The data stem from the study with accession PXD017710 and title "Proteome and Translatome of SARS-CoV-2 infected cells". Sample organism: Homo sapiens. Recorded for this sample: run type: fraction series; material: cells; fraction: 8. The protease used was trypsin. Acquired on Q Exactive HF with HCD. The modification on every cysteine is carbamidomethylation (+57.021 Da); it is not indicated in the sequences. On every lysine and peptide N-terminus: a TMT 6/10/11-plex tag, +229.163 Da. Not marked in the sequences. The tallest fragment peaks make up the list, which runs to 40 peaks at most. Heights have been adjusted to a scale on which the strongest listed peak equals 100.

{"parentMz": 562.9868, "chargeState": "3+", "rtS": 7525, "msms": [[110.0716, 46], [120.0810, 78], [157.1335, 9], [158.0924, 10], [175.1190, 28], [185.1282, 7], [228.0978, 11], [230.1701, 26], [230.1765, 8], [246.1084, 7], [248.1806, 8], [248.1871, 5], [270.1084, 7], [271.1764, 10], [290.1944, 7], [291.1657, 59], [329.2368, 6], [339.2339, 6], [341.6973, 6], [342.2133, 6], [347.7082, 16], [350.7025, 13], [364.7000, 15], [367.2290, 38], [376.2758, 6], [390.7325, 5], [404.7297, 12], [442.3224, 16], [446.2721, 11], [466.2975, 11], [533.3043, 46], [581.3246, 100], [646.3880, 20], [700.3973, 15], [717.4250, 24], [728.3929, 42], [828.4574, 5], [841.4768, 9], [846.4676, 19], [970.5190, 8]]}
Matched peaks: 175.1190: y1 +R, 446.2721: y4 +SAL, 533.3043: y5 +S, 646.3880: y6 +I, 717.4250: y7 +A, 846.4676: y8 +E, 367.2290: b1 +H, 466.2975: b2 +V, 581.3246: b3 +D, 291.1657: b3^2+, 728.3929: b4 +F, 364.7000: b4^2+, 841.4768: b5 +L, 970.5190: b6 +E, 158.0924: y1-17, 271.1764: y2-17, 342.2133: y3-17, 700.3973: y7-17, 350.7025: y7-17^2+, 828.4574: y8-18, 339.2339: a1, 157.1335: int(AI-28), 185.1282: int(AI), 228.0978: int(SSA-18), 246.1084: int(SSA), 110.0716: imm. H, 120.0810: imm. F, 230.1701: whole tag
Top hit: HVDFLEAISSALR (0.99)
PTMs: only the fixed ones
Theoretical neutral mass: 1685.9304 Da
Error: +4.9 ppm
Share of listed intensity explained: 87%
Cleavages seen: 10 of 12
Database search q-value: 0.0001
Organism: Homo sapiens
Precursor neutral mass: 1685.939 Da
Order not fixed by the main ion series: S10-L12